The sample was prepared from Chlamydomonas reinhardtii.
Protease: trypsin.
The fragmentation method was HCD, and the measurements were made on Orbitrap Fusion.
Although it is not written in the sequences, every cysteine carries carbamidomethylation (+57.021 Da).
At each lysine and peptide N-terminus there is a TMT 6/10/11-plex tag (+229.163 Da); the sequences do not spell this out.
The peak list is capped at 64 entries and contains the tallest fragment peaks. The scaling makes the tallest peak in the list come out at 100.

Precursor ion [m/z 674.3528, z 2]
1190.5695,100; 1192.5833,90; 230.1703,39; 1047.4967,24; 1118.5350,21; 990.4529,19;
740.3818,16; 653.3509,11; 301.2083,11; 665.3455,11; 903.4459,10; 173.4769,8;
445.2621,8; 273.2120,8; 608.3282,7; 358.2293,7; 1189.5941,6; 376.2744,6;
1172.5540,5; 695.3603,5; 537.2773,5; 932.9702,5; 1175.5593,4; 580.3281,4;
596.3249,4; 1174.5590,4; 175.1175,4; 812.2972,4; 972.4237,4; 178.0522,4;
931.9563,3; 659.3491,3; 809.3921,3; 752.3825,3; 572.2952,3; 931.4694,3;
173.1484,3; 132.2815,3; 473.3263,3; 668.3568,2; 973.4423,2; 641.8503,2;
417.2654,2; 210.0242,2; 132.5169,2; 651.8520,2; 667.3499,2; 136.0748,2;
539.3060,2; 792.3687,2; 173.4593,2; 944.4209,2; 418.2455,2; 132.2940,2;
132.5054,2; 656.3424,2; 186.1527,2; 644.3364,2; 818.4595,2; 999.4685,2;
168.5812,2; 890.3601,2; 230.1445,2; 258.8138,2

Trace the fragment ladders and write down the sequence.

Charge 2+ and m/z 674.3528 put the neutral mass of the precursor at 1346.691 Da.

y-ion ladder, read starting at the C-terminus, from H2O plus a proton (19.018):
y1 376.2744: +357.2566 = K(+229.16)
y2 539.3060: +163.0316 = M(+31.99)
y3 596.3249: +57.0189 = G
y4 653.3509: +57.0260 = G
y5 740.3818: +87.0309 = S
y6 903.4459: +163.0641 = Y
y8 1047.4967: +144.0508 = perhaps G + S (order unknown)
Subtract the last y ion from the whole peptide (MH+): 300.20 = A with the terminal +229.16

With a proton (1.007) as the starting point, the b ladder from the N-terminus reads:
b1 301.2083: +300.2010 = A with the terminal +229.16
b2 358.2293: +57.0210 = G
b3 445.2621: +87.0328 = S
b4 608.3282: +163.0661 = Y
b5 695.3603: +87.0321 = S
b6 752.3825: +57.0222 = G
b7 809.3921: +57.0096 = G
b8 972.4237: +163.0316 = M(+31.99)
Beyond the last b ion, up to the whole peptide (MH+, less water): 357.26 = K(+229.16)

Peptide: AGSYSGGM(diox)K | calculated mass: 1346.691 Da.

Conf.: 0.90
Peaks accounted for: 136.0748 immonium Y; 230.1703 cleaved tag; 273.2120 a1; 301.2083 b1; 358.2293 b2; 376.2744 y1; 417.2654 a3; 445.2621 b3; 539.3060 y2; 580.3281 a4; 596.3249 y3; 608.3282 b4; 653.3509 y4; 665.3455 prec-H2O²⁺; 695.3603 b5; 740.3818 y5; 752.3825 b6; 809.3921 b7; 903.4459 y6; 972.4237 b8; 973.4423 y7-NH3; 1047.4967 y8